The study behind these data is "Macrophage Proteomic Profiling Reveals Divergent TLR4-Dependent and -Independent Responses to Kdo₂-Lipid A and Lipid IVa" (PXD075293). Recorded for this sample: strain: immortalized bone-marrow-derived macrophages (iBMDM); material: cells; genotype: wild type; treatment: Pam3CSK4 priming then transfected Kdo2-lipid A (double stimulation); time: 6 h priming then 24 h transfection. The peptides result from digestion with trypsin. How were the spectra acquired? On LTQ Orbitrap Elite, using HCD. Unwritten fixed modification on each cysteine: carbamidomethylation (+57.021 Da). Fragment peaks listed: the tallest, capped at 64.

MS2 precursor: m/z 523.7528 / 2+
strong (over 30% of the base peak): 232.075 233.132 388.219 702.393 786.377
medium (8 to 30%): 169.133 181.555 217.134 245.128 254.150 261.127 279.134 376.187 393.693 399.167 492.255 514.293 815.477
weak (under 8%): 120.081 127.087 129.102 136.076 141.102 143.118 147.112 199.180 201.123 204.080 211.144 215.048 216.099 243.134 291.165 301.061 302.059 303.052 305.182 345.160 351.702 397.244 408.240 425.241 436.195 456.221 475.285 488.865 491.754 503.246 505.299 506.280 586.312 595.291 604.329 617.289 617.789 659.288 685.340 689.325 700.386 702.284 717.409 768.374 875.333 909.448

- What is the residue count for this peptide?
  9 residues long.

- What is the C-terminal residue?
  Lysine, i.e. K.

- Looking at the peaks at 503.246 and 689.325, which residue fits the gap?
  That is a gap of 186.079, so it matches tryptophan (W) (residue mass 186.079).

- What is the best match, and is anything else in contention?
  M[+15.9949]LPWDPSGK [99%]

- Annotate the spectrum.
  147.112 = y1, 291.165 = y3, 388.219 = y4, 503.246 = y5, 689.325 = y6, 786.377 = y7, 393.693 = y7^2+, 261.127 = b2, 659.288 = b5, 129.102 = y1-18, 768.374 = y7-18, 595.291 = b5-64, 233.132 = a2, 491.754 = precursor-64^2+, 211.144 = internal-LP, 399.167 = internal-PWD

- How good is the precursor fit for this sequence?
  Compared with the calculated m/z (523.7524), the error amounts to +0.7 ppm.